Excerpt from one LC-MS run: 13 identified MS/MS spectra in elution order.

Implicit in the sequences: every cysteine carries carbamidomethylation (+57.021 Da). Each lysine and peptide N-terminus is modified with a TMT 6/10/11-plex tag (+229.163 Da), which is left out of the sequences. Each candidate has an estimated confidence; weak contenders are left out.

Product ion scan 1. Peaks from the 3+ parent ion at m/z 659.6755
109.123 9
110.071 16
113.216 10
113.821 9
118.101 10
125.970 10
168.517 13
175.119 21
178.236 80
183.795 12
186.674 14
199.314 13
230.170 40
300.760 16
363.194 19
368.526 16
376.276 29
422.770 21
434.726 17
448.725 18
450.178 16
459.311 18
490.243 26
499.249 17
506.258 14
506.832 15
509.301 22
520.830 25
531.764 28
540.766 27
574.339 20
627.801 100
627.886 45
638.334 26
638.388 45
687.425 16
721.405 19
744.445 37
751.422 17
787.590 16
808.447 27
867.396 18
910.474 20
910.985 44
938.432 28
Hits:
#1 AAHSEGNTTAGLDM(ox)K 99%
Theoretical neutral mass: 1976.0039 Da
Intensity explained: 35%
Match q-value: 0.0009
Ions assigned: 110.07 is Imm-H, 230.17 is whole tag, 363.19 is b5²⁺, 376.28 is y1, 448.73 is b7²⁺, 459.31 is y2-CH4SO, 490.24 is b8-H2O²⁺, 499.25 is b8²⁺, 509.30 is b3, 540.77 is b9-H2O²⁺, 574.34 is y3-CH4SO, 638.33 is y3, 687.43 is y4-CH4SO, 744.45 is y5-CH4SO, 751.42 is y4, 808.45 is y5

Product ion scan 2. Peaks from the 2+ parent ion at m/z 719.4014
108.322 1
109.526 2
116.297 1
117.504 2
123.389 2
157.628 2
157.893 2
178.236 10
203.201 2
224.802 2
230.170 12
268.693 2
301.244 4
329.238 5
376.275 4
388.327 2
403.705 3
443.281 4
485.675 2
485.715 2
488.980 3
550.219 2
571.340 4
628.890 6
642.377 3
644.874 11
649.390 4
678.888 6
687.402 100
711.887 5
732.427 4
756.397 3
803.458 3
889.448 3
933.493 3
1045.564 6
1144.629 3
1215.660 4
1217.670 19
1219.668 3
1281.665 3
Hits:
#1 VNQAM(ox)CLK 90%
Theoretical neutral mass: 1436.7885 Da
Intensity explained: 58%
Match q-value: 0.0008
Ions assigned: 230.17 is whole tag, 301.24 is a1, 329.24 is b1, 376.28 is y1, 443.28 is b2, 571.34 is b3, 642.38 is b4, 649.39 is y3, 687.40 is prec-CH4SO²⁺, 732.43 is y4-CH4SO, 803.46 is y5-CH4SO, 1045.56 is y7-CH4SO

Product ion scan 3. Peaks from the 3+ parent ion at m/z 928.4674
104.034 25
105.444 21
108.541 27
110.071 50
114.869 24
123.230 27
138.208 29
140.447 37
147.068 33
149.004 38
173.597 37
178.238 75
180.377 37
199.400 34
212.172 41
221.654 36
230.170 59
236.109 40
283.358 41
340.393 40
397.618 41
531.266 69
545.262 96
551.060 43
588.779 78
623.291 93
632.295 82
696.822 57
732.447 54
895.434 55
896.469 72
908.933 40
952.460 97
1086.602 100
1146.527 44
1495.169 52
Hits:
#1 YDSNVSGHSSFVTSPAADNIEK 90%
Theoretical neutral mass: 2782.3815 Da
Intensity explained: 45%
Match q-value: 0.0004
Ions assigned: 110.07 is Imm-H, 230.17 is whole tag, 545.26 is b8²⁺, 588.78 is b9²⁺, 623.29 is b10-H2O²⁺, 632.30 is b10²⁺, 696.82 is b11-H2O²⁺, 732.45 is y4, 895.43 is b6, 952.46 is b7, 1086.60 is y8

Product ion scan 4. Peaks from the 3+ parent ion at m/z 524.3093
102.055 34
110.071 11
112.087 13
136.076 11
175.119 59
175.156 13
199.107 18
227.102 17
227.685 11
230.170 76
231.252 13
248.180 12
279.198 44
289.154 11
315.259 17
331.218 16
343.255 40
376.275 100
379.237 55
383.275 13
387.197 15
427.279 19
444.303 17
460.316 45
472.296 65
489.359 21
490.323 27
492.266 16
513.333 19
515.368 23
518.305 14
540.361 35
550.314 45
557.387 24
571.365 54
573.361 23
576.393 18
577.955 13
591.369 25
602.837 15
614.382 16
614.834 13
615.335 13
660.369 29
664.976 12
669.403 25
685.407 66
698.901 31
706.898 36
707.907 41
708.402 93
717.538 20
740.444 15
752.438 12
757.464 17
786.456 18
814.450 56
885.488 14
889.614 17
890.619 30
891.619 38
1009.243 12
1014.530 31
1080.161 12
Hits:
#1 LEVNEAELLRR 99%
Theoretical neutral mass: 1569.9041 Da
Intensity explained: 54%
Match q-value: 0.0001
Ions assigned: 102.06 is Imm-E, 112.09 is Imm-R-NH3, 175.12 is y1, 230.17 is whole tag, 279.20 is y4²⁺, 315.26 is a1, 331.22 is y2, 343.26 is b1, 379.24 is y6²⁺, 383.28 is int LLR, 427.28 is y3-NH3, 444.30 is y3, 472.30 is b2, 492.27 is y8-NH3²⁺, 518.31 is prec-H2O³⁺, 540.36 is y4-NH3, 550.31 is y9²⁺, 557.39 is y4, 571.37 is b3, 614.83 is y10²⁺, 615.34 is y10²⁺ iso1, 669.40 is y5-NH3, 685.41 is b4, 698.90 is b10²⁺, 740.44 is y6-NH3, 757.46 is y6, 786.46 is a5, 814.45 is b5, 885.49 is b6, 1014.53 is b7

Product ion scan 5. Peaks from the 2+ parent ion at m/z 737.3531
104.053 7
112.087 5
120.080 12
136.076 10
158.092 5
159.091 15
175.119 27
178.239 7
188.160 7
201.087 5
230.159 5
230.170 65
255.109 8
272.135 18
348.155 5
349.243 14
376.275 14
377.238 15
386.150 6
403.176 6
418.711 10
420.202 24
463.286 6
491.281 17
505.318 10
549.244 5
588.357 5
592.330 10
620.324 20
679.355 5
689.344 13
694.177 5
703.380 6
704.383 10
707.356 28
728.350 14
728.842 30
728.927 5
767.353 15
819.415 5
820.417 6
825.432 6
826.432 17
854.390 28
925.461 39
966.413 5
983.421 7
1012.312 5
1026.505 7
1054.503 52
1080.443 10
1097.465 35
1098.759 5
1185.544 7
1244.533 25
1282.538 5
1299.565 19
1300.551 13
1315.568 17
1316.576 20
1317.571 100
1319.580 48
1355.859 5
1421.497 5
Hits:
#1 FNESFAEMNR 99%
Theoretical neutral mass: 1472.6921 Da
Intensity explained: 54%
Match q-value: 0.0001
Ions assigned: 104.05 is Imm-M, 112.09 is Imm-R-NH3, 120.08 is Imm-F, 158.09 is y1-NH3, 175.12 is y1, 201.09 is int AE, 230.17 is whole tag, 272.14 is y2-NH3, 348.16 is int FAE, 349.24 is a1, 377.24 is b1, 403.18 is y3-NH3, 420.20 is y3, 463.29 is a2, 491.28 is b2, 549.24 is y4, 592.33 is a3, 620.32 is b3, 679.36 is a4, 689.34 is b4-H2O, 707.36 is b4, 728.35 is prec-H2O²⁺, 728.84 is prec-NH3²⁺, 767.35 is y6, 925.46 is b6, 983.42 is y8, 1026.51 is a7, 1054.50 is b7, 1080.44 is y9-NH3, 1097.47 is y9, 1185.54 is b8

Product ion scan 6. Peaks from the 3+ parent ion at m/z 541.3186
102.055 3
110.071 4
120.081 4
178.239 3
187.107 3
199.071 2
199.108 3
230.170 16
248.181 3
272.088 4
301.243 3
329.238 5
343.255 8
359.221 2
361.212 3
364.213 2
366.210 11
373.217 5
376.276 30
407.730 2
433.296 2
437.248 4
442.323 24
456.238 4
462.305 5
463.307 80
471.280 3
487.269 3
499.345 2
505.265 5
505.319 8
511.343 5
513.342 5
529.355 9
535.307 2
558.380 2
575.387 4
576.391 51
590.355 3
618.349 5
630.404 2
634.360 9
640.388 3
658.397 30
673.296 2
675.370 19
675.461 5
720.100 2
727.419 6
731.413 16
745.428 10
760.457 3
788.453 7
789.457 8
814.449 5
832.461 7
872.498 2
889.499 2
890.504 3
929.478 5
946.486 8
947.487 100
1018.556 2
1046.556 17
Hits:
#1 LVSESSDVLSK 99%
Theoretical neutral mass: 1620.9340 Da
Intensity explained: 69%
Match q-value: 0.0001
Ions assigned: 102.06 is Imm-E, 187.11 is int VS, 230.17 is whole tag, 343.26 is b1, 376.28 is y1, 442.32 is b2, 463.31 is y2, 511.34 is b3-H2O, 529.36 is b3, 558.38 is y3-H2O, 576.39 is y3, 630.40 is a4, 640.39 is b4-H2O, 658.40 is b4, 675.46 is y4, 727.42 is b5-H2O, 745.43 is b5, 814.45 is b6-H2O, 832.46 is b6, 929.48 is b7-H2O, 947.49 is b7, 1018.56 is a8, 1046.56 is b8

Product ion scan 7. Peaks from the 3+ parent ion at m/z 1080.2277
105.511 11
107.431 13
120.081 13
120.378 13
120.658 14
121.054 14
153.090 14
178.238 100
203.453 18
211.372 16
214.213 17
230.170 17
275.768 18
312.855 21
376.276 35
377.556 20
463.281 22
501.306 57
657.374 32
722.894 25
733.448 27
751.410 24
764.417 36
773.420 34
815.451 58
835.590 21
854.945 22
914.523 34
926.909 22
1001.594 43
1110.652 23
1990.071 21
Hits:
#1 AKDLDPTNMTYMTNQAAVYFEK 90%
Theoretical neutral mass: 3237.6659 Da
Intensity explained: 48%
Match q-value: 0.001
Ions assigned: 120.08 is Imm-F, 230.17 is whole tag, 376.28 is y1, 501.31 is b5²⁺, 657.37 is b8²⁺, 722.89 is b9²⁺, 764.42 is b10-H2O²⁺, 773.42 is b10²⁺, 815.45 is y4, 854.95 is b11²⁺, 914.52 is y5, 1001.59 is b5

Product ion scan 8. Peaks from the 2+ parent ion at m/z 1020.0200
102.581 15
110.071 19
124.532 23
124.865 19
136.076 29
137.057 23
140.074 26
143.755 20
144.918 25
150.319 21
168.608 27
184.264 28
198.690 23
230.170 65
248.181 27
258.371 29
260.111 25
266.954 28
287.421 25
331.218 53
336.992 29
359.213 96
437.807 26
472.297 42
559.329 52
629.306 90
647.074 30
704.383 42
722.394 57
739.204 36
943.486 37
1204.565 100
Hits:
#1 ELSYLPSLYDYGAYR 90%
Theoretical neutral mass: 2038.0250 Da
Intensity explained: 53%
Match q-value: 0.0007
Ions assigned: 136.08 is Imm-Y, 230.17 is whole tag, 331.22 is a1, 359.21 is b1, 472.30 is b2, 559.33 is b3, 629.31 is y5, 704.38 is b4-H2O, 722.39 is b4, 1204.57 is y10

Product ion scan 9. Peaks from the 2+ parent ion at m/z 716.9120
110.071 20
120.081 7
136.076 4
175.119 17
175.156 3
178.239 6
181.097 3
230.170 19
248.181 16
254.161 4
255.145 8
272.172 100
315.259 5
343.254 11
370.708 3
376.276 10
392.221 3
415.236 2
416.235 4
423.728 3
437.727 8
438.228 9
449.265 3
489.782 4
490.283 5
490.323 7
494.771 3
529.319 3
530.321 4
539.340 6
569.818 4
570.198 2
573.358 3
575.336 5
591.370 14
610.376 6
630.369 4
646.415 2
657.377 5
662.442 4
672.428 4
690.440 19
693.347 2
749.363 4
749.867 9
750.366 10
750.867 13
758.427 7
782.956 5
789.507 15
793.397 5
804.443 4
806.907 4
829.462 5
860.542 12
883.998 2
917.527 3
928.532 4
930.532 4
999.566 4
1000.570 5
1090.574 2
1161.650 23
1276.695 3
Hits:
#1 LFTVVAWDPR 99%
Theoretical neutral mass: 1431.8077 Da
Intensity explained: 53%
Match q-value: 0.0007
Ions assigned: 120.08 is Imm-F, 175.12 is y1, 230.17 is whole tag, 254.16 is y2-H2O, 255.15 is y2-NH3, 272.17 is y2, 315.26 is a1, 343.25 is b1, 490.32 is b2, 573.36 is b3-H2O, 591.37 is b3, 662.44 is a4, 672.43 is b4-H2O, 690.44 is b4, 789.51 is b5, 860.54 is b6, 1090.57 is y9, 1161.65 is b8

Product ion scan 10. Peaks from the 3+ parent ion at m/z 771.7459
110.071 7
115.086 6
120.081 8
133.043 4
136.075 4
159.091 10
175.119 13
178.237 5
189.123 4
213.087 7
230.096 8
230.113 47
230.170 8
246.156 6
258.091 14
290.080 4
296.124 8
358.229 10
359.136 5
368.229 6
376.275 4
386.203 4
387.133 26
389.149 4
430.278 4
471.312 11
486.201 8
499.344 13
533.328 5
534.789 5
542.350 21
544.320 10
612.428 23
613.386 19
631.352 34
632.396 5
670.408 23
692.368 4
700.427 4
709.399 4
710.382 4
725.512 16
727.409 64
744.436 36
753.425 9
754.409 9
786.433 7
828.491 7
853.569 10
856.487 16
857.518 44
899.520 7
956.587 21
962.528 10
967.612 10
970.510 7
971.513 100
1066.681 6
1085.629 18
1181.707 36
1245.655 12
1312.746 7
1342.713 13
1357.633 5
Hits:
#1 QLAAGWDPCEVLLSNALAR 99%
Theoretical neutral mass: 2312.2150 Da
Intensity explained: 66%
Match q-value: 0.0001
Ions assigned: 133.04 is Imm-C(cam), 159.09 is Imm-W, 175.12 is y1, 213.09 is int DP, 230.10 is int PC-CO, 230.17 is whole tag, 246.16 is y2, 258.09 is int PC, 290.08 is int CE, 358.23 is b1, 359.14 is int GWD, 386.20 is int LSNA, 387.13 is int PCE, 389.15 is int CEV, 430.28 is y4, 471.31 is b2, 486.20 is int PCEV, 542.35 is b3, 544.32 is y5, 613.39 is b4, 631.35 is y6, 670.41 is b5, 727.41 is y7-NH3, 744.44 is y7, 828.49 is a6, 856.49 is b6, 857.52 is y8, 956.59 is y9, 971.51 is b7, 1085.63 is y10, 1245.66 is y11, 1342.71 is y12, 1357.63 is b10

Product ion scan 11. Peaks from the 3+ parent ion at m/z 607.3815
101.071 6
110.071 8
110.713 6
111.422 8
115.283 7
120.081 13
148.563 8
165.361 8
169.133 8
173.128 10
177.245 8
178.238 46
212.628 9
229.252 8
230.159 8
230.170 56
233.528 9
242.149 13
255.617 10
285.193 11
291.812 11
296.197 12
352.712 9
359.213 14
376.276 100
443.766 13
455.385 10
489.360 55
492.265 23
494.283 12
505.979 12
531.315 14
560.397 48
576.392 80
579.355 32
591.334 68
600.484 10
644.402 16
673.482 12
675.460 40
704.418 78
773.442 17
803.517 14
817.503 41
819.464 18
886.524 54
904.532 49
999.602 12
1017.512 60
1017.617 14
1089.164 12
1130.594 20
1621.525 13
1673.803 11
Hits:
#1 DFVLLSLQVSLK 99%
Theoretical neutral mass: 1819.1225 Da
Intensity explained: 56%
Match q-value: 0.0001
Ions assigned: 101.07 is Imm-Q, 120.08 is Imm-F, 230.17 is whole tag, 242.15 is int LQ, 376.28 is y1, 489.36 is y2, 492.27 is b2, 576.39 is y3, 591.33 is b3, 675.46 is y4, 704.42 is b4, 803.52 is y5, 817.50 is b5, 886.52 is b6-H2O, 904.53 is b6, 999.60 is b7-H2O, 1017.62 is b7

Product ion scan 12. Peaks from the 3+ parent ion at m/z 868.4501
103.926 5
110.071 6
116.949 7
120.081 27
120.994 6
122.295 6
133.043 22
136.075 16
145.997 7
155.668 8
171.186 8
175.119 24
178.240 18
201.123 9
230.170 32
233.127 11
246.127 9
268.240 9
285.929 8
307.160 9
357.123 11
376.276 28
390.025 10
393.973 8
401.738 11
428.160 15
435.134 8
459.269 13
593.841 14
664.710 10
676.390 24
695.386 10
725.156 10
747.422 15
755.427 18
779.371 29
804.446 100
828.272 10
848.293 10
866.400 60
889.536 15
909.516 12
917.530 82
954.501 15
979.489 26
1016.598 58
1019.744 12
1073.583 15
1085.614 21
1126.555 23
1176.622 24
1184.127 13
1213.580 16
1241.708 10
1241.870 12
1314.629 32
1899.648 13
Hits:
#1 LFADAGLVCITSFISPYTQDR 99%
Theoretical neutral mass: 2602.3304 Da
Intensity explained: 60%
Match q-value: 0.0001
Ions assigned: 120.08 is Imm-F, 133.04 is Imm-C(cam), 136.08 is Imm-Y, 175.12 is y1, 201.12 is int IS, 230.17 is whole tag, 676.39 is b4, 747.42 is b5, 779.37 is y6, 804.45 is b6, 866.40 is y7, 889.54 is a7, 917.53 is b7, 979.49 is y8, 1016.60 is b8, 1126.56 is y9, 1176.62 is b9, 1213.58 is y10, 1314.63 is y11

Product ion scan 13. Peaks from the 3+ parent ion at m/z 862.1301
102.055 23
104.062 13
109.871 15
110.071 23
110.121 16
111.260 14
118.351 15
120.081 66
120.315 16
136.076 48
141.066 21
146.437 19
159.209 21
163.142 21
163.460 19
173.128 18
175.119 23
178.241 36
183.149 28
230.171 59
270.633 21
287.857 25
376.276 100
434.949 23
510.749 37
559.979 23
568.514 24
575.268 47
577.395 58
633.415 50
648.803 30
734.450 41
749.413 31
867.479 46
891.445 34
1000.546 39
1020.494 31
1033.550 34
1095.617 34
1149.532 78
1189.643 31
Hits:
#1 ETNSMVEEFMLLANISVAK 90%
Theoretical neutral mass: 2583.3694 Da
Intensity explained: 33%
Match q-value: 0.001
Ions assigned: 102.06 is Imm-E, 120.08 is Imm-F, 230.17 is whole tag, 376.28 is y1, 633.42 is y4, 891.45 is b6, 1020.49 is b7, 1149.53 is b8

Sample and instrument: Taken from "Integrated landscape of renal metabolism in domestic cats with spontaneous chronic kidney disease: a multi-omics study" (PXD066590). The sample originates from Felis catus. Digestion enzyme: trypsin. The mass spectrometer used for acquisition was Orbitrap Fusion Lumos.